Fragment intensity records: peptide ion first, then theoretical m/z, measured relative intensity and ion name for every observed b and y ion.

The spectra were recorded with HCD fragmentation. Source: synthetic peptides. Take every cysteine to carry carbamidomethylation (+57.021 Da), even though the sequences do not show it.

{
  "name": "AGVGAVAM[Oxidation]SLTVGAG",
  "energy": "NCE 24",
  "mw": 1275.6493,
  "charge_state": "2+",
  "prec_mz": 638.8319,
  "mzs": [129.066,147.076,204.098,228.134,303.166,356.193,404.214,455.261,673.334,760.366,873.450,974.498,1073.566,1130.587],
  "intensities": [860,588,999,212,474,350,154,422,250,204,334,812,317,783],
  "assignment": ["b2+","y2+","y3+","b3+","y4+","b5+","y5+","b6+","b8+","b9+","b10+","b11+","b12+","b13+"]
}

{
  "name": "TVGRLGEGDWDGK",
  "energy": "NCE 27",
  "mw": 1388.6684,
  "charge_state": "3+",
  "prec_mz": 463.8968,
  "mzs": [147.113,201.123,204.134,207.627,292.679,310.637,319.161,339.148,414.246,443.225,505.241,527.330,566.773,584.352,593.778,595.283,620.267,622.289,644.818,677.289,713.394,770.416,806.332,863.353,885.442,976.437],
  "intensities": [14,62,97,1,1,1,17,1,3,1,46,1,5,4,1,999,6,1,177,25,6,1,5,7,5,5],
  "assignment": ["y1+","b2+","y2+","b4++","b6++","y5++","y3+","y6++","b4+","b9++","y4+","b5+","y10++","b6+","b11++","y11++","y5+","b12++","y12++","y6+","b7+","b8+","y7+","y8+","b9+","y9+"]
}

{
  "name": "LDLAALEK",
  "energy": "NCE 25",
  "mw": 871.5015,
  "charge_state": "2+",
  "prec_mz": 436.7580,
  "mzs": [147.113,229.118,276.155,322.703,342.202,389.239,460.277,484.277,531.314,644.398,759.425],
  "intensities": [84,493,62,48,82,72,218,39,467,999,798],
  "assignment": ["y1+","b2+","y2+","y6++","b3+","y3+","y4+","b5+","y5+","y6+","y7+"]
}